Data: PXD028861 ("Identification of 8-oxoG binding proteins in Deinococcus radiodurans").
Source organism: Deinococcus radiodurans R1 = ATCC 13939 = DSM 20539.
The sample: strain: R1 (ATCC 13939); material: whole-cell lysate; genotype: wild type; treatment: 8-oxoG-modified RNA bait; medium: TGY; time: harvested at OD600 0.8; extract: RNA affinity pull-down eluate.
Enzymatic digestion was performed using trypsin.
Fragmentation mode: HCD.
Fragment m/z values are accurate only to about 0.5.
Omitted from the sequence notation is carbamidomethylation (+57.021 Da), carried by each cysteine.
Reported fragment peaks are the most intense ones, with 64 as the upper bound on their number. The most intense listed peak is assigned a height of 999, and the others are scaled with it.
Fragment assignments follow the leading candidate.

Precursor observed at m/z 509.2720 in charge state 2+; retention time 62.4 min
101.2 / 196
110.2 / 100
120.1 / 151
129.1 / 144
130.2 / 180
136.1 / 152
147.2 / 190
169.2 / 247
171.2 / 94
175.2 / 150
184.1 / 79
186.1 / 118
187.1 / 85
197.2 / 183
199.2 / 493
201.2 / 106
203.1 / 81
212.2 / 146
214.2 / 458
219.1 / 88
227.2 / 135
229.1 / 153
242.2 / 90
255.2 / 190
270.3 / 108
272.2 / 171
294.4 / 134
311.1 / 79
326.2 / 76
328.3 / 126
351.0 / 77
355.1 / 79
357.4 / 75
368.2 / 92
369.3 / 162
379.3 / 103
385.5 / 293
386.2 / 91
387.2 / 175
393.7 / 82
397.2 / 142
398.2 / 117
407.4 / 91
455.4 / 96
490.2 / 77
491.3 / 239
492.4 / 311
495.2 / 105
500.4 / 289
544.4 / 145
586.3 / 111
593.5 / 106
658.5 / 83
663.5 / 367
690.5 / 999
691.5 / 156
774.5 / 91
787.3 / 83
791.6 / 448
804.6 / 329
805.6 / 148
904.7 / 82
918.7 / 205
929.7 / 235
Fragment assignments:
mz,ion
120.1,immonium F
130.2,y_1-NH3
147.2,y_1
197.2,b_2-NH3
214.2,b_2
294.4,y_2
311.1,b_3-NH3
328.3,b_3
407.4,y_3
500.4,parent-H2O++
593.5,y_5
690.5,y_6
691.5,y_6 M+1
804.6,y_7
805.6,y_7 M+1
918.7,y_8
Peptide: VNNPADLFK [0.99]
Molecular formula: C46H72N12O14
Theoretical neutral mass: 1016.5291 Da
Precursor error: +0.3 ppm
Explained intensity: 35%
Bonds covered: 7 of 8
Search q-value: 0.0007
Protein: Small ribosomal subunit protein bS1 (DR_1983, Q9RSY6)
Position in protein: 507-515
Organism: Deinococcus radiodurans